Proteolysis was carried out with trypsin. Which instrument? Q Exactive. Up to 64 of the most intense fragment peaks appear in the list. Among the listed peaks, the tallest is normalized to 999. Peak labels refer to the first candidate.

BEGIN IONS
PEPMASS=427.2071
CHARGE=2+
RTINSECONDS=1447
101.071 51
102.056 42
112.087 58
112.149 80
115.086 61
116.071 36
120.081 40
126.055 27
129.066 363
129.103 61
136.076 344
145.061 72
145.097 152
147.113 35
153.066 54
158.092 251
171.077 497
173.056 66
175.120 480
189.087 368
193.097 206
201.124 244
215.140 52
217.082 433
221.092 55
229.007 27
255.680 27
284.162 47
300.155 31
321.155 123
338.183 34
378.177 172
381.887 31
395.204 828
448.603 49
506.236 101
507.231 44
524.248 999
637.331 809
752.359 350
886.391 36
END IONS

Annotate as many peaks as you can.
{"175.120": "y1", "338.183": "y2", "395.204": "y3", "524.248": "y4", "637.331": "y5", "752.359": "y6", "217.082": "b2", "158.092": "y1-NH3", "321.155": "y2-NH3", "378.177": "y3-NH3", "506.236": "y4-H2O", "189.087": "a2", "193.097": "GY-CO internal", "221.092": "GY internal", "300.155": "IEG internal", "102.056": "imm. E", "112.087": "imm. R-NH3", "136.076": "imm. Y"}

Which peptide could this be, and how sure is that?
{"TDIEGYR": 0.95}

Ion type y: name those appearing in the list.
y1, y2, y3, y4, y5 and y6.

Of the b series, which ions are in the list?
b2.

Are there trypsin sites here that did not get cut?
None present.